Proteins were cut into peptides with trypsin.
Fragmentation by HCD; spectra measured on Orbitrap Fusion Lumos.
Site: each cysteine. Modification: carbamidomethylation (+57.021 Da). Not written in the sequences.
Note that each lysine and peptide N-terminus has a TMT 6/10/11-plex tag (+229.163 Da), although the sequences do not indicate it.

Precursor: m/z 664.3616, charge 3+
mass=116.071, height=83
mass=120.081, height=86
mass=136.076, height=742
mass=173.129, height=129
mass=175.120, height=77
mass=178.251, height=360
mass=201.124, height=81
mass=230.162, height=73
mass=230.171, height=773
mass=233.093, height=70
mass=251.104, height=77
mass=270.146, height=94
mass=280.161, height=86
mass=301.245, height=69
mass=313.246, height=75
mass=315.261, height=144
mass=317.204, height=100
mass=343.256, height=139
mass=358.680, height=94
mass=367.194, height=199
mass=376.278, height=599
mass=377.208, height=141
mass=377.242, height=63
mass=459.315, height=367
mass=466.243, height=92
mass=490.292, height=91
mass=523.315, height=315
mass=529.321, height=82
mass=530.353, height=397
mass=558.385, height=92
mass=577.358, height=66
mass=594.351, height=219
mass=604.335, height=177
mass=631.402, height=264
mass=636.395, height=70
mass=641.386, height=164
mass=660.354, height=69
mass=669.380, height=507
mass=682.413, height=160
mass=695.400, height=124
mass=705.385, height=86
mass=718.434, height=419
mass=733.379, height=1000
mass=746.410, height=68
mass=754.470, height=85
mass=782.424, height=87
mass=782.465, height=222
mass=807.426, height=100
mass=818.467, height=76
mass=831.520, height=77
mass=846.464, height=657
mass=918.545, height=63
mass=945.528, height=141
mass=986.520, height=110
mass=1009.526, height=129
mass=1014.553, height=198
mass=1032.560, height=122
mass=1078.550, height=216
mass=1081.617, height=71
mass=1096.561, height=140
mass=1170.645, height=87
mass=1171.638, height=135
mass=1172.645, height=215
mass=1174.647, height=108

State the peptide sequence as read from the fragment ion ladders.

Neutral precursor mass: 1990.063 Da, from m/z 664.3616 at charge 3+.

Starting from water plus a proton (19.018), the y series reads from the C-terminus:
y1 376.278: +357.260 = K(+229.16)
y2 523.315: +147.037 = M(+15.99)
y3 594.351: +71.036 = A
y4 695.400: +101.049 = T
Step from the final y ion to the whole peptide (MH+): 1295.67 = unidentified residues

Series: b; read from: N-terminus; start: a proton (1.007):
b1 377.208: +376.201 = M(+15.99) with the terminal +229.16
b2 490.292: +113.084 = L/I
b3 604.335: +114.043 = N
b4 733.379: +129.044 = E
b5 846.464: +113.085 = L/I
b6 1009.526: +163.062 = Y
b7 1096.561: +87.035 = S

Between the cleavages of b 1096.561 and y 695.400, by the precursor mass: 200.12 = a gap that could be L/I + S, or T + V

That gives M[Oxidation]LNELYS[200.12]TAM[Oxidation]K; these steps do not settle the rest. I and L are not distinguished.

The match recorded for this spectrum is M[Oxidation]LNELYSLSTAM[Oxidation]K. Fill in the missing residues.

LS accounts for the 200.12 gap (calc. 200.116).
Calculated mass 1990.052 Da; observed 1990.063 Da.

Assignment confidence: 99%
Assigned peaks:
imm Y: 136.076
cleaved tag: 230.171
y1: 376.278
b1: 377.208
y2-CH4SO: 459.315
b2: 490.292
y2: 523.315
y3-CH4SO: 530.353
y3: 594.351
b3: 604.335
y4-CH4SO: 631.402
b4-CH4SO: 669.380
y4: 695.400
a4: 705.385
y5-CH4SO: 718.434
b4: 733.379
b5-CH4SO: 782.465
a5: 818.467
y6-CH4SO: 831.520
b5: 846.464
y7-CH4SO: 918.545
b6-CH4SO: 945.528
b6: 1009.526
b7-CH4SO: 1032.560
b7-H2O: 1078.550
y8-CH4SO: 1081.617
b7: 1096.561